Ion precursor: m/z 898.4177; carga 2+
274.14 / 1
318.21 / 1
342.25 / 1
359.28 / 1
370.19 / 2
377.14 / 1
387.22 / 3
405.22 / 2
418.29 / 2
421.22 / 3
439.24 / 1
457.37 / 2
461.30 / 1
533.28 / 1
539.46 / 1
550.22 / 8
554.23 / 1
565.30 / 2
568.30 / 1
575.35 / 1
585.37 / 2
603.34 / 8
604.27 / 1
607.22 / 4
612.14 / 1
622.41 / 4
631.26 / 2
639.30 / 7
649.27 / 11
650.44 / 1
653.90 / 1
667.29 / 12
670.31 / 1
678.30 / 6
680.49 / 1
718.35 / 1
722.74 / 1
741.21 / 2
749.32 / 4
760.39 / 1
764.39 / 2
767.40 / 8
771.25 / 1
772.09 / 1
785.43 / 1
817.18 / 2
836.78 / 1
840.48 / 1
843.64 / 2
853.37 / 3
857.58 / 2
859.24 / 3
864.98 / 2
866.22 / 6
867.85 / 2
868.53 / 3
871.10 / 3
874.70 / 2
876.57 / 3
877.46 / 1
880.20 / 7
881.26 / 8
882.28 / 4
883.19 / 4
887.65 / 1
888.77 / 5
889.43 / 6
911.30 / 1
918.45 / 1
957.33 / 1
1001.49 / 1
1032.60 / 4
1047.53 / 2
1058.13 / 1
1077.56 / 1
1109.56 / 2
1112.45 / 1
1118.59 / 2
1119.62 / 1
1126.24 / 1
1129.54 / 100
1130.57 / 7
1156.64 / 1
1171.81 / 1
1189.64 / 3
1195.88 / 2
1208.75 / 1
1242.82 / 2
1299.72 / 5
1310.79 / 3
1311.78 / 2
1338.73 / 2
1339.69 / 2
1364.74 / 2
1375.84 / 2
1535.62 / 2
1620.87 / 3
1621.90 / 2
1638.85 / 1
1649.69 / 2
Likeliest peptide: YVSM(ox)GLPPWAAWC(cam)NK
Conf.: 99%
Lower-ranked matches: none found
Mods: oxidation on M4 and carbamidomethylation on C13; Error: -0.7 ppm; Bonds covered: 8 of 14; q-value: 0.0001; From protein: 39S ribosomal protein L28, mitochondrial (Tb06.4F7.280, Q586A2); Protein's organism: Trypanosoma brucei
Labelled peaks: y9 at 1129.54 | b6 at 667.29 | b6-H2O at 649.27 | y13^2 at 767.40 | a6 at 639.30 | y9 13C at 1130.57 | y5 at 678.30 | prec-H2O^2 at 889.43 | y11 at 1299.72 | y6 at 749.32 | y4 at 607.22 | y8 at 1032.60 | y3 at 421.22 | b11 at 1189.64 | b9 at 1047.53 | y9^2 at 565.30 | b6-H2O 13C at 650.44

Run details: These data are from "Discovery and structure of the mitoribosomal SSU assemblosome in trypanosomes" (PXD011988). The specimen is from Trypanosoma brucei brucei TREU927. Sample conditions: strain: TREU927; material: affinity-purified mitoribosomal small subunit assembly intermediate. Proteolysis: trypsin. Acquisition instrument: LTQ Orbitrap Elite. Fragment masses are of low resolution, good to about 0.5 m/z.